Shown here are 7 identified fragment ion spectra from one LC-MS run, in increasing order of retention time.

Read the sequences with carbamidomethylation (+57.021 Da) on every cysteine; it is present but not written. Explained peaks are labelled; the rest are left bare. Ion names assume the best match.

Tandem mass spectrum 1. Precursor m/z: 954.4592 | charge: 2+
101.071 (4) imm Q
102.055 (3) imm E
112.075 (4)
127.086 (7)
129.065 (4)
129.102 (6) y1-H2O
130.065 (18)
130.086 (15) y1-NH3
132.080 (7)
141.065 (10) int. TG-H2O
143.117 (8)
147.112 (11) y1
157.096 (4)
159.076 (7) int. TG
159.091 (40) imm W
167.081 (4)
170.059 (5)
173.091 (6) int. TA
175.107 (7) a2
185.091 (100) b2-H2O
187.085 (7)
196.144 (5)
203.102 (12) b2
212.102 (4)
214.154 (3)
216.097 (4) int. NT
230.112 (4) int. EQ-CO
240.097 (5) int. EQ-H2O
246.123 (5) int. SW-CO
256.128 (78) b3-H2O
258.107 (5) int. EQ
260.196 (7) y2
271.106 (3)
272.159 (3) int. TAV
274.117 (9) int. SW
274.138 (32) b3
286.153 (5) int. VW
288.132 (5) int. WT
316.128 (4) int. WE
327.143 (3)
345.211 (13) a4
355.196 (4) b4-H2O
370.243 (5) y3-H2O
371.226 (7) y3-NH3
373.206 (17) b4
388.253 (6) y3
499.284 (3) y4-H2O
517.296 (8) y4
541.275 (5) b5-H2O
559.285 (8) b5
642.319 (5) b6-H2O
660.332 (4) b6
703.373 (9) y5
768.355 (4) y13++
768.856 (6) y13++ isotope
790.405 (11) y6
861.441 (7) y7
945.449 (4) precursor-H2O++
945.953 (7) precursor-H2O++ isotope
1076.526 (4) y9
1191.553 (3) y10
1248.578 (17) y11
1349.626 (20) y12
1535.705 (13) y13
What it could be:
1. TTAVWTGDNTASWEQLK (very strong)
Chemical formula: C84H126N22O29; Mass error: -1.2 ppm; Intensity explained: 87%; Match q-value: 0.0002; Source protein: BMA-AAGR-4 (bma-aagr-4, A0A0H5S6I5)

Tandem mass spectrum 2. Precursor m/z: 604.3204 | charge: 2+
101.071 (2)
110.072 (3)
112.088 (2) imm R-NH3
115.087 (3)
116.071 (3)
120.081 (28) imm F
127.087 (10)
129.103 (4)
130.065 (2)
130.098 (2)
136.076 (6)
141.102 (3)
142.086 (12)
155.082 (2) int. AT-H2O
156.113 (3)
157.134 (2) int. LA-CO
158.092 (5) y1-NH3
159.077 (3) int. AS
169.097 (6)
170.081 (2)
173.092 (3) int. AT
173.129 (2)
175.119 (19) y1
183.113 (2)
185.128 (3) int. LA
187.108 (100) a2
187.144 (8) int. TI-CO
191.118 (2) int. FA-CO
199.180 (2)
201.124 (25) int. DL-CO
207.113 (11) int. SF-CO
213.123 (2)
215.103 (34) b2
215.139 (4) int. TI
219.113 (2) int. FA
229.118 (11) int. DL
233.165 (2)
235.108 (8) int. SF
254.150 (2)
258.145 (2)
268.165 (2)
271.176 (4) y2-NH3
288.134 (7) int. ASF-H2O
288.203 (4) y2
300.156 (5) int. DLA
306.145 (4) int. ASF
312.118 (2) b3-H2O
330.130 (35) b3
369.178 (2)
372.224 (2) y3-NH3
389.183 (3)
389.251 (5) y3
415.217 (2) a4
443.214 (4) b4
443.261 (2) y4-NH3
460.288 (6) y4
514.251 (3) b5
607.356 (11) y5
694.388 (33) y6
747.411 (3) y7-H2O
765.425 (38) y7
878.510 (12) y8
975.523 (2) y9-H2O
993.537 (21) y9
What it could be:
1. DVDLASFATIR (very strong)
Chemical formula: C53H86N14O18; Mass error: +1.5 ppm; Intensity explained: 85%; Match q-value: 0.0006; Source protein: Bm9116 (bma-dhs-22, A0A0J9XP35)

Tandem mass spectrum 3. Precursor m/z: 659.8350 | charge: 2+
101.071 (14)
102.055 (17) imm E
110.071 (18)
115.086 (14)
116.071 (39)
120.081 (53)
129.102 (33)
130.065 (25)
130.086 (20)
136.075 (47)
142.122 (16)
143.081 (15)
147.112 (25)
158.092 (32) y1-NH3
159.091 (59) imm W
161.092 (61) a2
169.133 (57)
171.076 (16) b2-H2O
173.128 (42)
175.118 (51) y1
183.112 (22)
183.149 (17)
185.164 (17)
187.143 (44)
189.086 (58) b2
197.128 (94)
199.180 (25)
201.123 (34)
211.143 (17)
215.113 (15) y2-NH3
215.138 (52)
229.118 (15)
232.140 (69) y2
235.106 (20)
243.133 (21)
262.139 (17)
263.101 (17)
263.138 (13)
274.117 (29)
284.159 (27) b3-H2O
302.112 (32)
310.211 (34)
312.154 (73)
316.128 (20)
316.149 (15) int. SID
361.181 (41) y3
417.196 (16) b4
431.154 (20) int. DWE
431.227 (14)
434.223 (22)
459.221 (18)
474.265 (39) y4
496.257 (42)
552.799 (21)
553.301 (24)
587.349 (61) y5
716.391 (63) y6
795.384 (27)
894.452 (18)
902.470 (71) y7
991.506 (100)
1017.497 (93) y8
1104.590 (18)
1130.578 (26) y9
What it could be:
1. TSIDWELLEGR (very strong)
Chemical formula: C58H91N15O20; Mass error: -0.8 ppm; Intensity explained: 39%; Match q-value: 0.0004; Source protein: Protein kinase C (bma-pkc-3, A0A0H5S0V5)
Probably mixed in: ITLPVDFVTADK (2+), giving 147.112 y1, 215.138 b2, 262.139 y2, 434.223 y4, 795.384 y7, 894.452 y8, 991.506 y9, 1104.590 y10

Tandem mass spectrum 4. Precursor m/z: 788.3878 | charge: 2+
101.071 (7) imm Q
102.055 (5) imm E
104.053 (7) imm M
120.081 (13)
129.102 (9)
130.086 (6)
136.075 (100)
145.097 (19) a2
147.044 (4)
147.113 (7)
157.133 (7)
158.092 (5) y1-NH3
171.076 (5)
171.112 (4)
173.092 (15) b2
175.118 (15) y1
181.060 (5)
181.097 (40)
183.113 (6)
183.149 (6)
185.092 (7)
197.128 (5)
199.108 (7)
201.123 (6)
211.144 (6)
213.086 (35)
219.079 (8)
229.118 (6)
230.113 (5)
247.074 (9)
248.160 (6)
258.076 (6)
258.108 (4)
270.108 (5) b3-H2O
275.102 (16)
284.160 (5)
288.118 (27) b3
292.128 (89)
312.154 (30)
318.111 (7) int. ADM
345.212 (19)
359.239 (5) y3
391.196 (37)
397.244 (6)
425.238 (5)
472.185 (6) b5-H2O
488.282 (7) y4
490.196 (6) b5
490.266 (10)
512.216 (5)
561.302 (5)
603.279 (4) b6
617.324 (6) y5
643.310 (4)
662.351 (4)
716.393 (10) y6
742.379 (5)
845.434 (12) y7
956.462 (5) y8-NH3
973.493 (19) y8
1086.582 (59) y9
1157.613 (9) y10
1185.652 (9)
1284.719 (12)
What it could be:
1. TADMALQEVEEAIR (very strong)
Chemical formula: C65H110N18O25S; Mass error: +0.0 ppm; Intensity explained: 31%; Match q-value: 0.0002; Source protein: BMA-RSP-7 (Bma-rsp-7, A0A4E9FA03)
Probably mixed in: YQVVPDVISMVPTK (2+), giving 147.113 y1, 248.160 y2, 292.128 b2, 345.212 y3, 391.196 b3, 490.266 b4, 662.351 y6, 1185.652 y11, 1284.719 y12

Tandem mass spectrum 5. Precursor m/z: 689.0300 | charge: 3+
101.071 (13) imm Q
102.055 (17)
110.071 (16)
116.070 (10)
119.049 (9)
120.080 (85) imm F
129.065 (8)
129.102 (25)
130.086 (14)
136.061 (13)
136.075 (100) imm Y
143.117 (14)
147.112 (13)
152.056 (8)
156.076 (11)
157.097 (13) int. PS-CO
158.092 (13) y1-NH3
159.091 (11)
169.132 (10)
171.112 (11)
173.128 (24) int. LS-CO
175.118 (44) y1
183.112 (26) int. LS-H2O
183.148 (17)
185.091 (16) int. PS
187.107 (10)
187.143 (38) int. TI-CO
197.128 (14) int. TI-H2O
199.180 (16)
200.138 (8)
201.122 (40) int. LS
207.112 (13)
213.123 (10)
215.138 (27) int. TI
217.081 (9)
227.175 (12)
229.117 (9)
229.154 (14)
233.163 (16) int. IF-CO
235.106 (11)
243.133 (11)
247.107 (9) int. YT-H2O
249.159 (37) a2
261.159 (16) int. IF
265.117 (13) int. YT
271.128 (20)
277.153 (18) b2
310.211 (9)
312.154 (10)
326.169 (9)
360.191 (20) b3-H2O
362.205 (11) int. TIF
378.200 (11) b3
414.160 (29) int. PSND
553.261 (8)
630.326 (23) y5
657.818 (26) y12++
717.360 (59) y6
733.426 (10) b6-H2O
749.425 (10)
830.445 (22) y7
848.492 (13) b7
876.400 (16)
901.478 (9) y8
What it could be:
1. LYTIFLPSNDALSNNQVR (very strong)
Chemical formula: C92H145N25O29; Mass error: +2.0 ppm; Intensity explained: 66%; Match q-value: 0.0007

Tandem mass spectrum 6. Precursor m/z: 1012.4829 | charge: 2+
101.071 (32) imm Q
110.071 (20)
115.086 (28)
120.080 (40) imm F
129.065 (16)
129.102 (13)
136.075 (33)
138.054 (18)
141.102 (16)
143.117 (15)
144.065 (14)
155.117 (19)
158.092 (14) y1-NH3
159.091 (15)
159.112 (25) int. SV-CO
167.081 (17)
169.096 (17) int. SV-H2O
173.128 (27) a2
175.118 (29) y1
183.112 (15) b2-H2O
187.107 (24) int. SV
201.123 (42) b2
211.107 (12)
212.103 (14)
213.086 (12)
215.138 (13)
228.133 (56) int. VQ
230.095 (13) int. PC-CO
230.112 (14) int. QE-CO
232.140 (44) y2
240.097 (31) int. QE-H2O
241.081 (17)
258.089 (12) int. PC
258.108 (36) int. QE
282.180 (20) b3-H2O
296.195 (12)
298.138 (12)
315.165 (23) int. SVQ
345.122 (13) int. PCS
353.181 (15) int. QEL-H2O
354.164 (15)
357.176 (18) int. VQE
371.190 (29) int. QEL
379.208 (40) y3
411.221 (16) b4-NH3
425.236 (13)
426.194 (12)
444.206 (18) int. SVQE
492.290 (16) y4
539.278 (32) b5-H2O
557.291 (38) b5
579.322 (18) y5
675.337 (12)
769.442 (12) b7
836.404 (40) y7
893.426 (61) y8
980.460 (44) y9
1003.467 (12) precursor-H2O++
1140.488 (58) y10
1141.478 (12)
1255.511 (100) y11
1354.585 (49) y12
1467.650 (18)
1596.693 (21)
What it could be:
1. LSVQELVDCSGPCSLFGR (very strong)
Chemical formula: C85H138N24O29S2; Mass error: +0.5 ppm; Intensity explained: 73%; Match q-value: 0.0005

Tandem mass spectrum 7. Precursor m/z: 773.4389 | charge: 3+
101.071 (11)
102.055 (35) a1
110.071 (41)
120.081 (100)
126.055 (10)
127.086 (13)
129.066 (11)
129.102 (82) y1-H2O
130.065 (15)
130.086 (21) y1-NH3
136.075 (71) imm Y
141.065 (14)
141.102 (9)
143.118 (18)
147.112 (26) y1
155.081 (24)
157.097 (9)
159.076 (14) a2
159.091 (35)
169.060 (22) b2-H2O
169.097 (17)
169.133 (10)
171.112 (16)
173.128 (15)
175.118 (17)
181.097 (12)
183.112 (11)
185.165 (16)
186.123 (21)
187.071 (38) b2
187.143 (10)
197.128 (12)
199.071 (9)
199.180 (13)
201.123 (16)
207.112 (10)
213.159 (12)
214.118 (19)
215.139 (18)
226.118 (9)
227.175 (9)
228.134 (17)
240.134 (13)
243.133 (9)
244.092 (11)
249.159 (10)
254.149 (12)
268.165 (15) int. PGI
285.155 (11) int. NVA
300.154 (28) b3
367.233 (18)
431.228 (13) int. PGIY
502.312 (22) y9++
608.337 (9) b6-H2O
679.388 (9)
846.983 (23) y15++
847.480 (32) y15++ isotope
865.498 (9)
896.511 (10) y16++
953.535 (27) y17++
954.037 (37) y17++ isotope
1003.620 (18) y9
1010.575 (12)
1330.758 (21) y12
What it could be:
1. EGLINVAYKPTEPGIYILSIK (strong)
Chemical formula: C109H176N24O31; Mass error: +0.7 ppm; Intensity explained: 45%; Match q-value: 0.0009

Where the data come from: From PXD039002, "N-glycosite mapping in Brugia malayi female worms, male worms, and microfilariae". Sample origin: Brugia malayi. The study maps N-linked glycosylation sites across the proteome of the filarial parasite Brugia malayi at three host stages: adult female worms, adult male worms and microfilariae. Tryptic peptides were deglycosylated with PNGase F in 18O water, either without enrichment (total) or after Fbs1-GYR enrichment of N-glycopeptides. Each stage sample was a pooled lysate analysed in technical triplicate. Recorded for this sample: material: microfilariae; time: microfilariae; treatment: PNGase F deglycosylation in 18O water; extract: total tryptic peptides (no enrichment). Proteins were subjected to digestion with trypsin. Mass spectrometer Q Exactive, fragmentation HCD.